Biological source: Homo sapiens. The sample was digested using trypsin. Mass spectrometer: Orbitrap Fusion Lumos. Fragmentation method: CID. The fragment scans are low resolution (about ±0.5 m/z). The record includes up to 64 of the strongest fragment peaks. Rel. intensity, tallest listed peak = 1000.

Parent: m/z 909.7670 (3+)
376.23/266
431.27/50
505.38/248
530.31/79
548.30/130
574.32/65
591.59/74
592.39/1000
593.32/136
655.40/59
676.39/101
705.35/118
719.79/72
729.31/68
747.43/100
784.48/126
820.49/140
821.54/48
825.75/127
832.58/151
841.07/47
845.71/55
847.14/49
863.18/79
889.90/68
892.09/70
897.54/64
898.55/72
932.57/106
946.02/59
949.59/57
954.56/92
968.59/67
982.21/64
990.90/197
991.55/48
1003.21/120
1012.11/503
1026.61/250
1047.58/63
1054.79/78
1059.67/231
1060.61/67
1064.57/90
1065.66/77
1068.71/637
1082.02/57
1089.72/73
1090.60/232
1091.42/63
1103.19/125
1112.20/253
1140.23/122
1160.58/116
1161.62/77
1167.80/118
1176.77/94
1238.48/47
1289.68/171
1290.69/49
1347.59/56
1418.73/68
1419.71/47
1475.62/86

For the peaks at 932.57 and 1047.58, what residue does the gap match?
The step is 115.01; aspartate (D) has residue mass 115.03 and matches it.

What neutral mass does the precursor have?
2726.279 Da, calculated as (m/z − 1.00728) × 3.

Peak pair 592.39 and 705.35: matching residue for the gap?
The spacing of 112.96 matches leucine or isoleucine (L/I), whose residue mass is 113.08.

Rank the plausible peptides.
SLTFVQAGQDLEENMDEDISEK[TMT6plex] (confidence 0.99)

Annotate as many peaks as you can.
376.23: y1+, 505.38: y2+, 592.39: y3+, 705.35: y4+, 820.49: y5+, 949.59: y6+, 1064.57: y7+, 655.40: y9++, 719.79: y10++, 784.48: y11++, 841.07: y12++, 898.55: y13++, 990.90: y15++, 1026.61: y16++, 1090.60: y17++, 1140.23: y18++, 548.30: b5+, 676.39: b6+, 747.43: b7+, 932.57: b9+, 1047.58: b10+, 1160.58: b11+, 1289.68: b12+, 1418.73: b13+, 832.58: b15++, 954.56: b17++, 1012.11: b18++, 1068.71: b19++, 1112.20: b20++, 1176.77: b21++, 574.32: y3-H2O+, 431.27: b4-H2O+, 530.31: b5-H2O+, 1003.21: b18-H2O++, 1059.67: b19-H2O++, 1103.19: b20-H2O++, 1167.80: b21-H2O++, 593.32: y3+ 13C, 821.54: y5+ 13C, 1065.66: y7+ 13C, 1161.62: b11+ 13C, 1290.69: b12+ 13C, 1419.71: b13+ 13C

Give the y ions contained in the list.
y1, y2, y3, y4, y5, y6, y7, y9, y10, y11, y12, y13, y15, y16, y17 and y18.

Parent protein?
NudC domain-containing protein 1 (NUDCD1, Q96RS6), residues 251 to 272.

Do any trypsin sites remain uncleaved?
Missed sites: 0.